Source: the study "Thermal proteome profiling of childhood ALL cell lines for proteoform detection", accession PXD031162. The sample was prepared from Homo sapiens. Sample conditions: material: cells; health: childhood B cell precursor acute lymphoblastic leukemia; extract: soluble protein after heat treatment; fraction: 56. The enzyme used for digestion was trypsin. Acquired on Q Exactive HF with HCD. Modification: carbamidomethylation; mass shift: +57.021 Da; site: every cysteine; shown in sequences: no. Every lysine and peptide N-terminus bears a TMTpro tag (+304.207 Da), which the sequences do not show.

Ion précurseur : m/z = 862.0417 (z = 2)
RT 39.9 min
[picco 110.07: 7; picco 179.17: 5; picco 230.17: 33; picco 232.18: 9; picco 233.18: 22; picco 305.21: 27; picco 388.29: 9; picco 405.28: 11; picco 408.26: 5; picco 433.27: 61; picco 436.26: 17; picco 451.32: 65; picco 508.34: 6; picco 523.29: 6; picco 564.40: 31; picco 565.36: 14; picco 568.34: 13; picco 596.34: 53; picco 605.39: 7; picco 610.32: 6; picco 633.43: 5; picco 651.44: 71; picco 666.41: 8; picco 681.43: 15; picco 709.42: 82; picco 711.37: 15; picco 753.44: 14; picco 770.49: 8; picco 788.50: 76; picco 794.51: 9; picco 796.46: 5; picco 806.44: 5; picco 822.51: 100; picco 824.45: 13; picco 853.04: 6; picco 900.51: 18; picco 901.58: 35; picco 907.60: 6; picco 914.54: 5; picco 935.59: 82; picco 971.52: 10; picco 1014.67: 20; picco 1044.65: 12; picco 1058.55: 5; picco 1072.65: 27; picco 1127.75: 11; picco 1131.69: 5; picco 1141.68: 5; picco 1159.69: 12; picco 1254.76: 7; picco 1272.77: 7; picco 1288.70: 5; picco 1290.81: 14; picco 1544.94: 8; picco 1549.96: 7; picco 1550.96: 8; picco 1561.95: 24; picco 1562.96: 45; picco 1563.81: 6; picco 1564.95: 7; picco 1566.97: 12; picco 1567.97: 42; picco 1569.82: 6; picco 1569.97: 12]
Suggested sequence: QYLLLHSLK, 0.99
Precursor error: -0.0 ppm
Explained intensity: 67%
Protein: Cullin-associated NEDD8-dissociated protein 1 (CAND1, Q86VP6)
Order not shown by the fragments: none
Ions assigned: 110.07: Imm-H, 305.21: whole tag, 405.28: a1, 433.27: b1, 451.32: y1, 564.40: y2, 568.34: a2, 596.34: b2, 633.43: y3-H2O, 651.44: y3, 681.43: a3, 709.42: b3, 770.49: y4-H2O, 788.50: y4, 794.51: a4, 822.51: b4, 853.04: prec-H2O^2, 901.58: y5, 907.60: a5, 935.59: b5, 1014.67: y6, 1044.65: a6, 1072.65: b6, 1127.75: y7, 1131.69: a7, 1159.69: b7, 1254.76: b8-H2O, 1272.77: b8, 1290.81: y8
Likely also present: MSSTIFSTGGK/2 at m/z 862.48, with 508.34: y2, 523.29: b2, 565.36: y3, 610.32: b3, 666.41: y4, 711.37: b4, 753.44: y5, 824.45: b5, 900.51: y6, 971.52: b6, 1058.55: b7, 1288.70: y10